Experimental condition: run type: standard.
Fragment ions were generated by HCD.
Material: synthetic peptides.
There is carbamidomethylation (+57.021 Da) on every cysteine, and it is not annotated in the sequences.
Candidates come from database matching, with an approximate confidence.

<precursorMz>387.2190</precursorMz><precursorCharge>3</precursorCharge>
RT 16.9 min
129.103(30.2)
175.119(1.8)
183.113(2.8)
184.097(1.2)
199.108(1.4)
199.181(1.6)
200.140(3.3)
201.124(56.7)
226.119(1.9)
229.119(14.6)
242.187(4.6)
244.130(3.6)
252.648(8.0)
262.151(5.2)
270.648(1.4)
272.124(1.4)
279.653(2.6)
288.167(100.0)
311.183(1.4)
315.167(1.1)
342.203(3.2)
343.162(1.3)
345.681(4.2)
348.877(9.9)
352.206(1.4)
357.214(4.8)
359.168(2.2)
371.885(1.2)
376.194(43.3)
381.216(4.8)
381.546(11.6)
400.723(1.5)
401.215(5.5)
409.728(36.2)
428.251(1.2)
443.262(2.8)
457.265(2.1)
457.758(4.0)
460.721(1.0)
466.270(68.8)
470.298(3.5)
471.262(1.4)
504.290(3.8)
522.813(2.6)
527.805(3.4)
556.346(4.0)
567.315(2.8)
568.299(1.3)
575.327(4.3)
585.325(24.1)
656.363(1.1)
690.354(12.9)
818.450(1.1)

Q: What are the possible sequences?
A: DLIKDAKNSR
ID confidence: 99%

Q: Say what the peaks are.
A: y1 (175.119), internal AK (200.140), a2 (201.124), b2 (229.119), internal IK (242.187), internal KD (244.130), y4++ (252.648), y2 (262.151), y5-NH3++ (279.653), y5++ (288.167), y8+++ (311.183), internal KDA (315.167), b3 (342.203), y6++ (345.681), y9+++ (348.877), internal IKD (357.214), y3-NH3 (359.168), y3 (376.194), precursor-H2O+++ (381.216), precursor-NH3+++ (381.546), y7-H2O++ (400.723), y7-NH3++ (401.215), y7++ (409.728), internal IKDA (428.251), internal KDAK (443.262), y8-H2O++ (457.265), y8-NH3++ (457.758), y8++ (466.270), b4 (470.298), y4 (504.290), y9++ (522.813), b5-H2O (567.315), b5-NH3 (568.299), y5 (575.327), b5 (585.325), b6 (656.363), y6 (690.354), y7 (818.450)